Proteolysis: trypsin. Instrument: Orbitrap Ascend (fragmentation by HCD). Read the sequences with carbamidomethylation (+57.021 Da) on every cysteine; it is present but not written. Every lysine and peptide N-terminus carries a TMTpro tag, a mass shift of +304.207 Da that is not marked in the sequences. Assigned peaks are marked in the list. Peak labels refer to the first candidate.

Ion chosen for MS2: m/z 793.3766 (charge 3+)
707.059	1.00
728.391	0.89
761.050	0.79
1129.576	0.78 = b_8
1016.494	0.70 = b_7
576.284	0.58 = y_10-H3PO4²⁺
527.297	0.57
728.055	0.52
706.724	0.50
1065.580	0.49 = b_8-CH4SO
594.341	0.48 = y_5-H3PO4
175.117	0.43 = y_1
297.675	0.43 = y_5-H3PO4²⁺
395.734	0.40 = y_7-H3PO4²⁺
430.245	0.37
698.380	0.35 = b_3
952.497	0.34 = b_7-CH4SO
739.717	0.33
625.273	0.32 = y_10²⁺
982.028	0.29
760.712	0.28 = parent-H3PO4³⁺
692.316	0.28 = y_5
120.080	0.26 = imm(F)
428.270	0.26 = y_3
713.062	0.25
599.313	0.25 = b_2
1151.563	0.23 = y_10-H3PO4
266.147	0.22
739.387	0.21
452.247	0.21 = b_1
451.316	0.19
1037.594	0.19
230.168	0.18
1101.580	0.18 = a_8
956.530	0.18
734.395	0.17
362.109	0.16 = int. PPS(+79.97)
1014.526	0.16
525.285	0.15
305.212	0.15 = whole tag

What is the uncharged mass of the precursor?
Using (m/z − 1.00728) × 3, the mass is 2377.108 Da.

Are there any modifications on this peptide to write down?
Modified: yes (oxidation on M1, phosphorylation on S11 and phosphorylation on S15).

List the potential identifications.
M(+15.99)FVSSSGLPPS(+79.97)PVPS(+79.97)PRR
Match probability: 0.99

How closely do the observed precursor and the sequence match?
Against the calculated m/z of 793.3815, the error is -6.2 ppm.